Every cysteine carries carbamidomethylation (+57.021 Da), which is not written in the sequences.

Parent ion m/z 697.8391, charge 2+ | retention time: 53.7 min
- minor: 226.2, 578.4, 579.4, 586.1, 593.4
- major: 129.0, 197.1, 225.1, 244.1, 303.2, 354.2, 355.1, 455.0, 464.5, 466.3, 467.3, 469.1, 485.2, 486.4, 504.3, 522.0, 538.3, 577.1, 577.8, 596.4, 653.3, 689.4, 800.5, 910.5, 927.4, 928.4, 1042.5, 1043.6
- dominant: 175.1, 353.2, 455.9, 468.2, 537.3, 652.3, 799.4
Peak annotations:
175.1 → y1
197.1 → a2
225.1 → b2
303.2 → y2
353.2 → b3
354.2 → b3+i
464.5 → y7(2+)
466.3 → y3
468.2 → b4
469.1 → b4+i
522.0 → y8(2+)
537.3 → y4
538.3 → y4+i
652.3 → y5
799.4 → y6
800.5 → y6+i
910.5 → y7-17
927.4 → y7
928.4 → y7+i
1042.5 → y8
1043.6 → y8+i
Peptide: [-17.0265]-QLQDQFDAYKR
P(correct): 0.99
PTMs: cyclisation to pyroglutamate on the N-terminus; Theoretical neutral mass: 1393.6626 Da; Explained intensity: 62%; Bonds covered: 9 of 10; Neutral mass: 1393.664 Da; Stretches of unproven order: Q1-L2

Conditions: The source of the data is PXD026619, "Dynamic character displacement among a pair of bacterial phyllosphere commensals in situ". The study covers Rhizobium sp. Leaf68 and Sphingomonas sp. Leaf257. The protease here was trypsin. Precursors were fragmented using HCD; instrument: Orbitrap Fusion. Fragments were measured at unit resolution, so match them within 0.5 m/z.